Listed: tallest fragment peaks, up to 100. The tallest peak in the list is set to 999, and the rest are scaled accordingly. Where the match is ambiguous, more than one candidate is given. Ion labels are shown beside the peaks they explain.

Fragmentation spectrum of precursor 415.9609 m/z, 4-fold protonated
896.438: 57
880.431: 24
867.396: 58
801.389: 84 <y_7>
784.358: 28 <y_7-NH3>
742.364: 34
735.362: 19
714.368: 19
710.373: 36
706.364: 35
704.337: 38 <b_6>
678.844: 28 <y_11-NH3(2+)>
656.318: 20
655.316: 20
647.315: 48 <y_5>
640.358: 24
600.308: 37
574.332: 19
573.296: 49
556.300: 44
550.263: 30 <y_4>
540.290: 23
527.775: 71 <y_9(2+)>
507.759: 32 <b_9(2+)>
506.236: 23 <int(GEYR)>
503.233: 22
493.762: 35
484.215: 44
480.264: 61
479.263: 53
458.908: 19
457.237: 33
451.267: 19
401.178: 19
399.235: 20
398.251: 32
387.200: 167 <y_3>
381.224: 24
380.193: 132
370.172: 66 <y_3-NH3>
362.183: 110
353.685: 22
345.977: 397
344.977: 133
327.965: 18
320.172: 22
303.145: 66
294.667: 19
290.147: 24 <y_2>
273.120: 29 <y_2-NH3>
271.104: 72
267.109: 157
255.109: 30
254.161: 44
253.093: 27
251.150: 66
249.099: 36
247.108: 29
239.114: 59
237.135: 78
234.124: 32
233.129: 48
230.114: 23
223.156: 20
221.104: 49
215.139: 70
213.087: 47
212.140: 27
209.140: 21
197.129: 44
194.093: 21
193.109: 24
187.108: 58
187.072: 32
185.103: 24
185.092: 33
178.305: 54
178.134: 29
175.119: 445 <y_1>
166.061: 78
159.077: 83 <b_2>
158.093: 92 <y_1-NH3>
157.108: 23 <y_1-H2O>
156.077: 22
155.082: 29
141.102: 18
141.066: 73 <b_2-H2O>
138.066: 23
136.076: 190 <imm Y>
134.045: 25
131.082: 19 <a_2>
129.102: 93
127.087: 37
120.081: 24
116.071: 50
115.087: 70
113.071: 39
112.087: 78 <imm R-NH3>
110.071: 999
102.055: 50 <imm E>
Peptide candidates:
1. TGEYRPRPGPYPDR | 99%
Formula: C73H109N23O22
Calculated monoisotopic mass: 1659.8118 Da
Error: +1.6 ppm
Bond coverage: 9 of 13
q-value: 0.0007
Protein match: Collagen IV NC1 domain-containing protein (O3P69_006572, A0AAW0U336)
Measured neutral mass: 1659.814 Da

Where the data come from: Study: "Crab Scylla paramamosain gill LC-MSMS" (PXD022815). Organism: Scylla paramamosain. The digest was prepared with trypsin. These are HCD spectra acquired on Orbitrap Fusion Lumos.